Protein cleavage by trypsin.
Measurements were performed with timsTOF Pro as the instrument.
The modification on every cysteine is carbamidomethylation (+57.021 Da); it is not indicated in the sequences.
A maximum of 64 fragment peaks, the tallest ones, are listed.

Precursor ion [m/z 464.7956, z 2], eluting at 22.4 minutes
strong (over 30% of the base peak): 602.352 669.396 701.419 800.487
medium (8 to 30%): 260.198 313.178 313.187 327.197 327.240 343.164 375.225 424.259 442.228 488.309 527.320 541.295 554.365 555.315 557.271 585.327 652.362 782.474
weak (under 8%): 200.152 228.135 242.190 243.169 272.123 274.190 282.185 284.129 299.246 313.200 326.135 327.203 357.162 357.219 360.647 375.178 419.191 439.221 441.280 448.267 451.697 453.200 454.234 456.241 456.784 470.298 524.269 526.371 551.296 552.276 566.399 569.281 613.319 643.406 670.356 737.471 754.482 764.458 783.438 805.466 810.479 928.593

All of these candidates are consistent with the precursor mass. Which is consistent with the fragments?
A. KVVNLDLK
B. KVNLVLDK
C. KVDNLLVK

A
Matches among the b and y ions: 11 for A, 5 for B and 3 for C.

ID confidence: high
Ion assignments: 228.135 (internal NL), 243.169 (y2-NH3), 260.198 (y2), 299.246 (a3), 313.187 (internal VVN), 327.203 (internal VNL), 327.240 (b3), 343.164 (internal NLD), 357.219 (y3-H2O), 375.225 (y3), 424.259 (b4-NH3), 441.280 (b4), 442.228 (internal VNLD), 470.298 (y4-H2O), 488.309 (y4), 526.371 (a5), 554.365 (b5), 585.327 (y5-NH3), 602.352 (y5), 652.362 (b6-NH3), 669.396 (b6), 701.419 (y6), 754.482 (a7), 764.458 (b7-H2O), 782.474 (b7), 800.487 (y7)